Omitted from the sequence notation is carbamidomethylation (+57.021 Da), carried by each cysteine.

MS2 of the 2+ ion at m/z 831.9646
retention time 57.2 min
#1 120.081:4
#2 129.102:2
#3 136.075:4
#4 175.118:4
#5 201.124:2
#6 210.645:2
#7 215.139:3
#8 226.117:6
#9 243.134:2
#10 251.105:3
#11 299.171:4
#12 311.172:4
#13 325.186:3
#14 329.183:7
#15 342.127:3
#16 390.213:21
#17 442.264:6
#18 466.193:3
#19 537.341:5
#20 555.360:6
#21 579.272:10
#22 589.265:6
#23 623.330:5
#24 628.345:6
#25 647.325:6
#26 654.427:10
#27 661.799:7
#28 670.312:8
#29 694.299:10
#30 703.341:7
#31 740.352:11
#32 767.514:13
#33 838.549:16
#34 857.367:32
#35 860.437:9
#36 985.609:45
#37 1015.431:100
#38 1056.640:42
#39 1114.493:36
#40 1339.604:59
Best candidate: SYVDAAAFAIVPVLAR
Estimated confidence: very strong
PTMs: none
Elemental formula: C78H123N19O21
Calculated monoisotopic mass: 1661.9141 Da
Share of listed intensity explained: 29%
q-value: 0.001
Precursor neutral mass: 1661.915 Da
Ion assignments: {"985.609": "y9", "1056.640": "y10", "838.549": "y8", "767.514": "y7", "654.427": "y6", "555.360": "y5", "589.265": "b6-H2O", "120.081": "F immonium", "175.118": "y1", "136.075": "Y immonium", "251.105": "b2"}

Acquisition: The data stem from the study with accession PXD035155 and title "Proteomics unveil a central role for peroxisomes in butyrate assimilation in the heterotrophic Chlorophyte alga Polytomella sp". The sample derives from Polytomella sp. SAG 198.80. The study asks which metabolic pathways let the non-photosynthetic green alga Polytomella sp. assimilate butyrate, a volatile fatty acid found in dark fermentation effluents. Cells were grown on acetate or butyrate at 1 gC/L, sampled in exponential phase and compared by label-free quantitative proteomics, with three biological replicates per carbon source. Experimental condition: strain: SAG 198.80; material: cells; medium: HBP medium with butyrate (1 gC/L); time: exponential growth phase. Proteins were subjected to digestion with trypsin. The instrument in this experiment was Q Exactive HF.